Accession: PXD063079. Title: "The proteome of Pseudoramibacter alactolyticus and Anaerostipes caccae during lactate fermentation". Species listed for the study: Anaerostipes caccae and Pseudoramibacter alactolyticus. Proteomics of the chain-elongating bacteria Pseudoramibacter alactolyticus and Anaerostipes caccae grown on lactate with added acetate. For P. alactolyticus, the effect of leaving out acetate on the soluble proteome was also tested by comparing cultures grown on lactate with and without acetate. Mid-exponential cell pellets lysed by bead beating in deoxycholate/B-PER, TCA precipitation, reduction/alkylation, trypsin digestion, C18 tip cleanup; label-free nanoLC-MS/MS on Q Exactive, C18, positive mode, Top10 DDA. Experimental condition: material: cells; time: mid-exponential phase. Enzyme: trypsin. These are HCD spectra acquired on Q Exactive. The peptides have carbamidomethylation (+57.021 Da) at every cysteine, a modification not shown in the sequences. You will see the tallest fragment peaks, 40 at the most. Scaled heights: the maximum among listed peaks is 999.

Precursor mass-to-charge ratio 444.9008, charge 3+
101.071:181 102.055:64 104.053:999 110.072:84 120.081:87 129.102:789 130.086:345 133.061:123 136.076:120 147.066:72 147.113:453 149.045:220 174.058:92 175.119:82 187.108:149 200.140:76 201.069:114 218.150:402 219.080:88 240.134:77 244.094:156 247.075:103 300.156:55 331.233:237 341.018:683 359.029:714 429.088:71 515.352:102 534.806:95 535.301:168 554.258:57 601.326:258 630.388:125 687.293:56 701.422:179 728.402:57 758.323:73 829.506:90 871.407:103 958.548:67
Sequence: MDQEKADAILAK
Match probability: 99%
Other candidates: n/a
PTMs: none
Monoisotopic mass: 1331.6755 Da
Bond coverage: 10 of 11
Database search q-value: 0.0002
Protein's organism: Anaerostipes caccae
Labelled peaks:
101.071 181 immonium Q
102.055 64 immonium E
104.053 999 immonium M
110.072 84 none
120.081 87 none
129.102 789 y1-H2O+
130.086 345 y1-NH3+
133.061 123 none
136.076 120 none
147.066 72 none
147.113 453 y1+
149.045 220 none
174.058 92 none
175.119 82 none
187.108 149 none
200.140 76 y2-H2O+
201.069 114 none
218.150 402 y2+
219.080 88 a2+
240.134 77 none
244.094 156 int. DQ
247.075 103 b2+
300.156 55 int. DAI
331.233 237 y3+
341.018 683 none
359.029 714 none
429.088 71 none
515.352 102 y5+
534.806 95 y10-H2O++
535.301 168 y10-NH3++
554.258 57 none
601.326 258 y11++
630.388 125 y6+
687.293 56 none
701.422 179 y7+
728.402 57 none
758.323 73 none
829.506 90 y8+
871.407 103 none
958.548 67 y9+